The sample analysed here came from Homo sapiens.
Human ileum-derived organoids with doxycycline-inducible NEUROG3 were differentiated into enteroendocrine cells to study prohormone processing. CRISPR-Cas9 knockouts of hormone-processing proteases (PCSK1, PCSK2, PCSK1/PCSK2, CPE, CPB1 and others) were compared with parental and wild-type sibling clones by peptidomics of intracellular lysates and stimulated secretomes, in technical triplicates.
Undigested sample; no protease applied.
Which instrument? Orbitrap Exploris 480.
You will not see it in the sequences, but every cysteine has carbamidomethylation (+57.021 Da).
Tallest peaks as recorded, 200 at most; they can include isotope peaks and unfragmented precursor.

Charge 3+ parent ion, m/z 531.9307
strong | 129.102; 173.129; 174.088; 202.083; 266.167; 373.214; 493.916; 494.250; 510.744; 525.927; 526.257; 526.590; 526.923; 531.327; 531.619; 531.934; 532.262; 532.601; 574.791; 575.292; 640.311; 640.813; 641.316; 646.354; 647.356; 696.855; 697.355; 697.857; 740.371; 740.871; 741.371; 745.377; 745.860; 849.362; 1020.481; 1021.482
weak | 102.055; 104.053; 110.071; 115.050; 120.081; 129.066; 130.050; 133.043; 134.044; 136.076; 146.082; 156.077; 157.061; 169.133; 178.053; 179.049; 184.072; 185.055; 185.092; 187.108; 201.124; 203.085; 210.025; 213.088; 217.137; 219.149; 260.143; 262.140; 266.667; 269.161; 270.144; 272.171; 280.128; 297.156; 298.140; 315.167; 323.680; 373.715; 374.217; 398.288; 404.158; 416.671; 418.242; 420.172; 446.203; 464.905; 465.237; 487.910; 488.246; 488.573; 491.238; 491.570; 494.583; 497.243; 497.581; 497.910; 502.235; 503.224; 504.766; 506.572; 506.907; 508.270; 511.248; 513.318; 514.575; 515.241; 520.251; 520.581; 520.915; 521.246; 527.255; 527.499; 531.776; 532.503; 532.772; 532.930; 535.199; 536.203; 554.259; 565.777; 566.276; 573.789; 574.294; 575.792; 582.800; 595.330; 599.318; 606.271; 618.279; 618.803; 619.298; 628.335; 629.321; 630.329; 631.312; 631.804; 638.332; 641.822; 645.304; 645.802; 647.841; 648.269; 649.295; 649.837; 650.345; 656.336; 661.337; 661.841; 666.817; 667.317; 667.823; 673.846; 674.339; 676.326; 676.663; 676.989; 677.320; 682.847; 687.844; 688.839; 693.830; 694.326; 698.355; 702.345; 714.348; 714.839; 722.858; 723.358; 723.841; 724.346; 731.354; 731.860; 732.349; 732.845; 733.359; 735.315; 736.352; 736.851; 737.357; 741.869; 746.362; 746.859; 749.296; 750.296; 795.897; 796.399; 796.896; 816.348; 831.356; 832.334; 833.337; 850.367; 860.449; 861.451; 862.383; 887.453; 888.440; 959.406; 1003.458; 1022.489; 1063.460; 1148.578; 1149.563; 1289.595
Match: NSIMKCDVDIRKD
Estimated probability: 99%
Mods: only the fixed ones | Formula: C64H112N20O23S2 | Monoisotopic mass: 1592.7651 Da | Share of listed intensity explained: 61% | Bond coverage: 12 of 12 | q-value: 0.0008 | Neutral mass: 1592.770 Da
Peak annotations:
* 104.05 = imm M
* 133.04 = imm C(cam)
* 134.04 = y1
* 173.13 = internal-SI-28
* 174.09 = a2
* 184.07 = b2-18
* 185.06 = b2-17
* 201.12 = internal-SI
* 202.08 = b2
* 203.09 = b2 isotope
* 260.14 = internal-MK
* 262.14 = y2
* 266.17 = y4^2+
* 266.67 = y4^2+ isotope
* 297.16 = b3-18
* 298.14 = b3-17
* 315.17 = b3
* 323.68 = y5^2+
* 373.21 = y6^2+
* 373.72 = y6^2+ isotope
* 374.22 = y6^2+ 2nd isotope
* 398.29 = internal-IRK
* 404.16 = internal-KCD
* 416.67 = b7-17^2+
* 418.24 = y3
* 420.17 = internal-MKC
* 464.91 = y11^3+
* 465.24 = y11^3+ isotope
* 493.92 = y12^3+
* 494.25 = y12^3+ isotope
* 494.58 = y12^3+ 2nd isotope
* 502.24 = y8-17^2+
* 510.74 = y8^2+
* 511.25 = y8^2+ isotope
* 513.32 = y4-18
* 525.93 = prec-18^3+
* 526.26 = prec-17^3+
* 526.59 = prec-17^3+ isotope
* 526.92 = prec-17^3+ 2nd isotope
* 527.26 = prec-17^3+ 3rd isotope
* 531.93 = prec^3+
* 535.20 = internal-MKCD
* 536.20 = internal-MKCD isotope
* 566.28 = y9-17^2+
* 574.79 = y9^2+
* 575.29 = y9^2+ isotope
* 575.79 = y9^2+ 2nd isotope
* 629.32 = y5-17
* 630.33 = y5-17 isotope
* 631.31 = y10-18^2+
* 631.80 = y10-17^2+
* 640.31 = y10^2+
* 640.81 = y10^2+ isotope
* 641.32 = y10^2+ 2nd isotope
* 641.82 = y10^2+ 3rd isotope
* 646.35 = y5
* 647.36 = y5 isotope
* 687.84 = y11-18^2+
* 696.86 = y11^2+
* 697.36 = y11^2+ isotope
* 697.86 = y11^2+ 2nd isotope
* 698.36 = y11^2+ 3rd isotope
* 740.37 = y12^2+
* 740.87 = y12^2+ isotope
* 741.37 = y12^2+ 2nd isotope
* 741.87 = y12^2+ 3rd isotope
* 831.36 = b7-18
* 832.33 = b7-17
* 833.34 = b7-17 isotope
* 849.36 = b7
* 850.37 = b7 isotope
* 860.45 = y7
* 861.45 = y7 isotope
* 1003.46 = y8-17
* 1020.48 = y8
* 1021.48 = y8 isotope
* 1022.49 = y8 2nd isotope
* 1063.46 = b9
* 1148.58 = y9